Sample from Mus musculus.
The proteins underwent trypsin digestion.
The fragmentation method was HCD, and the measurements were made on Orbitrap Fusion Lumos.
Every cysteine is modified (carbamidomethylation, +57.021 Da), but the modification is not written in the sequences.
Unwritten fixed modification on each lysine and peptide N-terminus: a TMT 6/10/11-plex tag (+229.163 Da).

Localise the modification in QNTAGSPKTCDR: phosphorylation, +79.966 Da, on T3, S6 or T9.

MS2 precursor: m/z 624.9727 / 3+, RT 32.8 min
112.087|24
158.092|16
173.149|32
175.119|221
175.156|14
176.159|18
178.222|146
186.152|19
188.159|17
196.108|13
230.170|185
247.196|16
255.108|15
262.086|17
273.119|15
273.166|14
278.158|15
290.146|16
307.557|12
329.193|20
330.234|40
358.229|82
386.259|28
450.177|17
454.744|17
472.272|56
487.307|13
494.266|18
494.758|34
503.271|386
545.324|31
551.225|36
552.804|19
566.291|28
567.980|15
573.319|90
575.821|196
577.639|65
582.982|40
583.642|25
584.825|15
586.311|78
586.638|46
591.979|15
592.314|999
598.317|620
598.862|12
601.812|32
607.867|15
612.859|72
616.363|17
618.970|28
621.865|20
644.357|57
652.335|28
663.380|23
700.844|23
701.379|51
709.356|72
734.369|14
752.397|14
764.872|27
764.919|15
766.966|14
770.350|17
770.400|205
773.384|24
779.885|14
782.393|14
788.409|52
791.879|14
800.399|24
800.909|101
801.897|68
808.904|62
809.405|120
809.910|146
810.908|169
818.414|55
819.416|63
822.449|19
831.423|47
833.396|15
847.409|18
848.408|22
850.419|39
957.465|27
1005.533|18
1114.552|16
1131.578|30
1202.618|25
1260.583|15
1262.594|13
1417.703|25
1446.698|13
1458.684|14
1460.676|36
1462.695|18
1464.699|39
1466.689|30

QNTAGS[Phospho]PKTCDR, modified at S6. b3 at 573.319, b4 at 644.357 and b5 at 701.379 can be matched with the modification on S6, but not with it on T3. Agreement with y6^2 at 503.271, y4 at 551.225 and y6 at 1005.533 is found for S6 but not for T9.

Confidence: 0.99
Assigned peaks: {"592.31": "precursor-H3PO4^3", "503.27": "y6^2", "175.12": "y1", "770.40": "b6-H3PO4", "230.17": "intact tag", "800.91": "b11-H3PO4^2", "573.32": "b3", "358.23": "b1", "709.36": "y11-H3PO4^2", "612.86": "b8-H3PO4^2", "644.36": "b4", "472.27": "b2", "701.38": "b5", "831.42": "int(PKTCD)", "330.23": "a1", "551.23": "y4", "494.76": "y6-NH3^2", "601.81": "y9-H3PO4^2", "545.32": "a3", "1131.58": "y8-H3PO4", "618.97": "precursor-H2O^3", "566.29": "y8-H3PO4^2", "652.34": "y10-H3PO4^2", "1202.62": "y9-H3PO4", "1417.70": "y11-H3PO4", "112.09": "imm. R-NH3", "663.38": "b9-H3PO4^2", "1005.53": "y6", "494.27": "y6-H2O^2", "616.36": "a4", "262.09": "int(TC)", "450.18": "y3", "454.74": "y5^2", "158.09": "y1-NH3", "290.15": "y2", "273.12": "y2-NH3", "734.37": "int(KTCD)"}